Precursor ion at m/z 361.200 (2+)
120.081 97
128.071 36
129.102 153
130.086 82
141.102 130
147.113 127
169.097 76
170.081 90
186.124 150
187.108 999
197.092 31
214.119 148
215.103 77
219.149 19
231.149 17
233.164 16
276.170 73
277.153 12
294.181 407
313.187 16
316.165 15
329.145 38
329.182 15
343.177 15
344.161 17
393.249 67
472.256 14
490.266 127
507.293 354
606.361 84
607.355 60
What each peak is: immonium F at 120.081, y1-H2O at 129.102, y1-NH3 at 130.086, y1 at 147.113, internal VN-CO at 186.124, a2 at 187.108, b2-H2O at 197.092, internal VN at 214.119, b2 at 215.103, y2-H2O at 276.170, y2-NH3 at 277.153, y2 at 294.181, internal VNV at 313.187, b3 at 329.145, y3 at 393.249, y4-NH3 at 490.266, y4 at 507.293, y5 at 606.361
Top candidate: N[Deamidated]VNVFK, probability 90%
Mods: deamidation on N1; Molecular formula: C33H52N8O10; Species: Homo sapiens

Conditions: Organism: Homo sapiens. Peptides were generated by digestion with trypsin. Fragmentation = HCD.